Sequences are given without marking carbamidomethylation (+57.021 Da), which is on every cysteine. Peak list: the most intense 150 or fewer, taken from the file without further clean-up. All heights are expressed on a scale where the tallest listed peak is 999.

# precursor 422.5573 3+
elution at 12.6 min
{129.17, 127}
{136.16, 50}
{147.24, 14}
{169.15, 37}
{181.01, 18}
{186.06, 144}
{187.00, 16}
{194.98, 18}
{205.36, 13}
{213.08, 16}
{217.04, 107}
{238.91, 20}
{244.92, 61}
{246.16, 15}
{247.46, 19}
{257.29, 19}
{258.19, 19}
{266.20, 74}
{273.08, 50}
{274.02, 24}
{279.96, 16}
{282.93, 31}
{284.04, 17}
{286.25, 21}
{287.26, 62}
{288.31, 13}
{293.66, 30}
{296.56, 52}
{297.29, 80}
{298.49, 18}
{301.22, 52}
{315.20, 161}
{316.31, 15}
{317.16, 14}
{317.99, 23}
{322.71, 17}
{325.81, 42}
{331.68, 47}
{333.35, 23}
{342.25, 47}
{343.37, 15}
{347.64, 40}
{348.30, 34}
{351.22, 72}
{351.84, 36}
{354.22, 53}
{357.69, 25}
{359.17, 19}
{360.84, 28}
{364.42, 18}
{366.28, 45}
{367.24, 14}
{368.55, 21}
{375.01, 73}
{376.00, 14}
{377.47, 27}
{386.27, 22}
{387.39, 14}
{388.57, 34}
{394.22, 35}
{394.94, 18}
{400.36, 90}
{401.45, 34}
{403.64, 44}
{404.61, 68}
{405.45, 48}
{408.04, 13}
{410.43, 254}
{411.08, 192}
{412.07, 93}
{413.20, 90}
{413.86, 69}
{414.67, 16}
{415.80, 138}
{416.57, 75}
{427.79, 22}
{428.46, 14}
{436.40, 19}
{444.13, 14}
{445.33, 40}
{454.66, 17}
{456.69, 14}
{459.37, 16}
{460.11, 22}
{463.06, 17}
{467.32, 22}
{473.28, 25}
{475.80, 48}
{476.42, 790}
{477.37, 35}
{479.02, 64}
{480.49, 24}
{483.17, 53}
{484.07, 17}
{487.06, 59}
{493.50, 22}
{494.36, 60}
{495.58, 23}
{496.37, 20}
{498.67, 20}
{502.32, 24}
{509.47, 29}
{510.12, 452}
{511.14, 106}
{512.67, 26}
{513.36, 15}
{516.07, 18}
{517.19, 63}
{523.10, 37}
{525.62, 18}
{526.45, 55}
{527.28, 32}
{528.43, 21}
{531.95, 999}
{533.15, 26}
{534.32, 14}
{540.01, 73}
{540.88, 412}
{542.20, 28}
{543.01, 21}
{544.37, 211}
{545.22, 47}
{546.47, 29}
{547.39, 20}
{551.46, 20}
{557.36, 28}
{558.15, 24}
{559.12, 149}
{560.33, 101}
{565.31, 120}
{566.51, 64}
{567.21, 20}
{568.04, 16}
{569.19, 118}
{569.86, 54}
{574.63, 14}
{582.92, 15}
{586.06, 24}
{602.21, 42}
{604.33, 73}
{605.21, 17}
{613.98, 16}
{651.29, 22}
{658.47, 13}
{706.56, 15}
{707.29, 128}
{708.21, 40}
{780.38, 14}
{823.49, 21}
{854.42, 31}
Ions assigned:
y(5)+	544.37
y(6)+	707.29
y(7)+	854.42
y(8)++	476.42
y(9)++	540.88
b(2)+	186.06
b(3)+	315.20
b(5)+	559.12
b(9)++	531.95
y(1)-H2O+	129.17
y(5)+ isotope	545.22
y(6)+ isotope	708.21
First choice: GKEPFYSRPGK, 0.90
Modified residues: none; Chemical formula: C58H88N16O16; Monoisotopic mass: 1264.6564 Da; Bonds covered: 6 of 10; Protein: Ribonuclease R (rnr, A0A2T5IN73); Taxon: Trichococcus patagoniensis; Neutral mass: 1264.650 Da

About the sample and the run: Species of origin: Trichococcus patagoniensis. The study examines cold adaptation in the psychrotolerant bacterium Trichococcus patagoniensis, which grows best at 30 °C but can grow below 0 °C and produces exopolysaccharide in the cold. Proteomes of cells grown at 0 °C and 30 °C were compared in quadruplicate cultures. Each sample was split into 4 gel slices, and the exopolysaccharide was characterised. Recorded for this sample: strain: DSM 18806T; material: cells; treatment: growth at 0 °C; extract: French press lysate, in-gel tryptic digest; fraction: gel slice b. The digesting enzyme was trypsin. MS2 spectra: CID, acquired on LTQ Orbitrap. Low-resolution MS/MS; allow 0.5 m/z on fragment masses.